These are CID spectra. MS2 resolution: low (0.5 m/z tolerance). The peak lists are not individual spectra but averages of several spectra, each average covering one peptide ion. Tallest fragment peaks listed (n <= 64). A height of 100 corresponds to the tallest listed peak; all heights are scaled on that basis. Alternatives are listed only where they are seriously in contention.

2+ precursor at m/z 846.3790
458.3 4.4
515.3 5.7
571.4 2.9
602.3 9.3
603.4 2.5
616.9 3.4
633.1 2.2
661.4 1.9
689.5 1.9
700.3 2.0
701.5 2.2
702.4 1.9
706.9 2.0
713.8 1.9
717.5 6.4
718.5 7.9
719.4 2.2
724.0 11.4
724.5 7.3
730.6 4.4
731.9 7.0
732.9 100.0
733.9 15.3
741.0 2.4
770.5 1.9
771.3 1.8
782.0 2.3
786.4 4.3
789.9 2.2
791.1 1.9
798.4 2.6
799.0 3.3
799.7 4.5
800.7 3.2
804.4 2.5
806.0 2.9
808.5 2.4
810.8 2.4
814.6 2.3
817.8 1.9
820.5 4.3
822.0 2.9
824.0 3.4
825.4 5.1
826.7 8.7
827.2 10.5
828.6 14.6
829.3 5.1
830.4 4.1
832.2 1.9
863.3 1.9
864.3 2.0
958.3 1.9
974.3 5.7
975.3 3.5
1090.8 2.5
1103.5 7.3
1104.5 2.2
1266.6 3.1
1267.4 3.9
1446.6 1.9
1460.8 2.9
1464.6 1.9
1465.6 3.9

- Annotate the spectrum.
  458.3  y4
515.3  y5
602.3  y6
717.5  y7
1103.5  y10
1266.6  y11
732.9  y13^2+
789.9  y14^2+
718.5  b6
1460.8  b13
724.0  y13-H2O^2+
571.4  b5-H2O
701.5  b6-NH3
829.3  b7-H2O
603.4  y6 13C
719.4  b6 13C
1104.5  y10 13C

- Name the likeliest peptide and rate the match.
  LNPTYEEQDSGPEGR 0.99